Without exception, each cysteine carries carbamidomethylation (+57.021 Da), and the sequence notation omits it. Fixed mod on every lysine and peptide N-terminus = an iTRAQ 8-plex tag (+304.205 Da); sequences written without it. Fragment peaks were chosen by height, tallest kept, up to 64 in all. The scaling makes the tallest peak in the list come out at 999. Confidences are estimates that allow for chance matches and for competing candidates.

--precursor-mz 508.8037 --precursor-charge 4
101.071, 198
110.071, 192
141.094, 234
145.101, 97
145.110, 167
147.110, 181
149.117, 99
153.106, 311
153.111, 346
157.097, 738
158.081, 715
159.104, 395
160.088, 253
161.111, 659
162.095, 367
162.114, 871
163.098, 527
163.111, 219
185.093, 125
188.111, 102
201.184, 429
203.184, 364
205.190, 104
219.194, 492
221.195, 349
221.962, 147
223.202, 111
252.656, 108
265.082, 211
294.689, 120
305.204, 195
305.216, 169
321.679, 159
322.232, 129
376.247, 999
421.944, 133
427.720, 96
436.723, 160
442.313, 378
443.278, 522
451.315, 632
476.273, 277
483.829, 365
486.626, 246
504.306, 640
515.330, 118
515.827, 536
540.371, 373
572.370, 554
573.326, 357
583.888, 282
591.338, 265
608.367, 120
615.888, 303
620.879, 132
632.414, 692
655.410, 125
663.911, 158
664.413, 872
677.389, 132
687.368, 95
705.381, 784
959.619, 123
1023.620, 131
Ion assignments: 451.315 = y(1); 442.313 = y(2) 2+; 515.827 = y(3) 2+; 572.370 = y(4) 2+; 615.888 = y(5) 2+; 664.413 = y(6) 2+; 443.278 = y(6) 3+; 376.247 = b(1); 504.306 = b(2); 591.338 = b(3); 705.381 = b(4); 483.829 = y(3)-CH4SO 2+; 540.371 = y(4)-CH4SO 2+; 583.888 = y(5)-CH4SO 2+; 632.414 = y(6)-CH4SO 2+; 655.410 = y(6)-H2O 2+; 573.326 = b(3)-H2O; 687.368 = b(4)-H2O; 677.389 = a(4); 101.071 = Imm-Q; 305.216 = cleaved tag
Candidates, best first:
  AQSNPSIM[Oxidation]KK, high
Molecular formula: C67[13C]21H154N23[15N]3O25S; Theoretical neutral mass: 2031.1915 Da; Error: -2.8 ppm; Explained intensity: 45%; Bond coverage: 9 of 9; Observed mass: 2031.186 Da

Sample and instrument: Sample: Phaeodactylum tricornutum. Recorded for this sample: material: cells; fraction: fraction 3. Run on LTQ Orbitrap Velos.